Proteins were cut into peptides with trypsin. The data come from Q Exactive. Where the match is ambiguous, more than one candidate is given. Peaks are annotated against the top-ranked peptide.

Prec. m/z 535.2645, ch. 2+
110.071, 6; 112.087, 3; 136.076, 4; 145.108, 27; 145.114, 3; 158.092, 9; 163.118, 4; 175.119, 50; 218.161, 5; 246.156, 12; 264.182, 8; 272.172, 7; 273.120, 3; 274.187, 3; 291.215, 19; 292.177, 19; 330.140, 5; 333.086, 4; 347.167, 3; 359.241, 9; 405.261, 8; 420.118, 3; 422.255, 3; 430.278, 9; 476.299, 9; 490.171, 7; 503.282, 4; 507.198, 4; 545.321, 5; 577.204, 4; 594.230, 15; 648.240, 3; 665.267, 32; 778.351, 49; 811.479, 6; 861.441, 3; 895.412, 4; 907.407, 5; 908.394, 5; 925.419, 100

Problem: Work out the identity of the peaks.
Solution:
y1 +R	175.119
y3 +GD	347.167
y4 +C[Carbamidomethyl]	507.198
y5 +S	594.230
y6 +A	665.267
y7 +L	778.351
b1 +[iTRAQ4plex]-F	292.177
b2 +L	405.261
b3 +A	476.299
b7	895.412
y1-NH3	158.092
y2-NH3	273.120
y3-NH3	330.140
y4-NH3	490.171
y5-NH3	577.204
y6-NH3	648.240
b4-H2O	545.321
a1	264.182
internal-C[Carbamidomethyl]GD	333.086
internal-SC[Carbamidomethyl]GD	420.118
Imm-R-NH3	112.087
whole tag	145.108

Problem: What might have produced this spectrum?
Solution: [iTRAQ4plex]-FLASC[Carbamidomethyl]GDR
P(correct): 99%